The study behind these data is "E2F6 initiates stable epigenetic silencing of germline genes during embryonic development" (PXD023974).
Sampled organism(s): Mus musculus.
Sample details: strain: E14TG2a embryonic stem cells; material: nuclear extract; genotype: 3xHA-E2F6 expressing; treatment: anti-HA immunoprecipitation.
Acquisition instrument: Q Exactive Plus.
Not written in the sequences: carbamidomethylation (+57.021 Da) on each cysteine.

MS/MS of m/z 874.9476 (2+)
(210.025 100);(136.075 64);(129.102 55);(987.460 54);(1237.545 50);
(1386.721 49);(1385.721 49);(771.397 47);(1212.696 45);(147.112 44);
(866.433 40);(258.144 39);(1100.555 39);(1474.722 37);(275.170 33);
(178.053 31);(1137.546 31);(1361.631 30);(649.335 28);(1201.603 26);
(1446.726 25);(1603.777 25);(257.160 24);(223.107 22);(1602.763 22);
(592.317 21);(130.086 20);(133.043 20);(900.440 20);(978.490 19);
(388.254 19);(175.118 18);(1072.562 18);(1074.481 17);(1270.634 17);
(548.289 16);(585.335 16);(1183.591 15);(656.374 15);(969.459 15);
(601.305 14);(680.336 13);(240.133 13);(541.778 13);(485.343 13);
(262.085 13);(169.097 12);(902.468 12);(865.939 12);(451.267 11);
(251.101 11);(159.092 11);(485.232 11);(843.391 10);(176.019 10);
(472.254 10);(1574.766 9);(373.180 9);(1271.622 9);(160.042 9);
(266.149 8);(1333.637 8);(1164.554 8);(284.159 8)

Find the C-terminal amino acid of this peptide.
K = lysine.

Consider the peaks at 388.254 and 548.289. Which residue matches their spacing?
The difference is 160.035, which corresponds to cysteine (C) with carbamidomethylation, residue mass 160.031.

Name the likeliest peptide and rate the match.
RSEVLADESITCLQK [99%]

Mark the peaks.
129.102,y1-H2O
130.086,y1-NH3
133.043,immonium C(cam)
147.112,y1
257.160,y2-H2O
258.144,y2-NH3
262.085,TC internal
275.170,y2
373.180,b3
388.254,y3
472.254,b4
485.232,b9-H2O^2
541.778,b10-H2O^2
548.289,y4
585.335,b5
601.305,b11^2
649.335,y5
656.374,b6
771.397,b7
865.939,precursor-H2O^2
866.433,precursor-NH3^2
900.440,b8
969.459,b9-H2O
978.490,y8
1072.562,a10
1100.555,b10
1164.554,y10
1183.591,b11-H2O
1201.603,b11
1333.637,a12
1361.631,b12
1446.726,a13
1474.722,b13
1574.766,y14-H2O
1602.763,b14
1603.777,b14+i